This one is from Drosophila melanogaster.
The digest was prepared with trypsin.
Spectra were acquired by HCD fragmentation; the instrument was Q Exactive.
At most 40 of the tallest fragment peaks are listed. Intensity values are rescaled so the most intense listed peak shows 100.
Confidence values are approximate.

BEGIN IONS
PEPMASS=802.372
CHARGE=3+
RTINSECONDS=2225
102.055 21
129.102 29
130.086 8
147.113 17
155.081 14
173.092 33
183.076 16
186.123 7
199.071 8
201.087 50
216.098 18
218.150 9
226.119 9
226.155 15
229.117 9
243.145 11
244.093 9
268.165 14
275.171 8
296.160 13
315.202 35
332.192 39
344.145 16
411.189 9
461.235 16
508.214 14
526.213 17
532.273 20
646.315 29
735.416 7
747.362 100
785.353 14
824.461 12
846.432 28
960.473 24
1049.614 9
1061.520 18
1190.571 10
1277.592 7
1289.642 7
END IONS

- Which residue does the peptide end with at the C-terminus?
  That is lysine (K).

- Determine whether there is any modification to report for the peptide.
  No, nothing to report.

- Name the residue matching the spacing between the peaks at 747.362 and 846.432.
  Observed 99.070, residue mass 99.068, matched to valine (V).

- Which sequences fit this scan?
    EAIDDVNKNESETNVTNAEGGAK - 0.99

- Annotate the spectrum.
  102.06: a(1); 129.10: y(1)-H2O; 130.09: y(1)-NH3; 147.11: y(1); 173.09: a(2); 183.08: b(2)-H2O; 201.09: b(2); 216.10: int TN; 218.15: y(2); 229.12: int ID; 243.15: int NK; 244.09: int NE; 275.17: y(3); 296.16: b(3)-H2O; 332.19: y(4); 344.15: int IDD; 411.19: b(4)-H2O; 461.24: y(5); 526.21: b(5)-H2O; 532.27: y(6); 646.32: y(7); 747.36: y(8); 846.43: y(9); 960.47: y(10); 1061.52: y(11); 1190.57: y(12); 1277.59: y(13)

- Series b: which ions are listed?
  b2.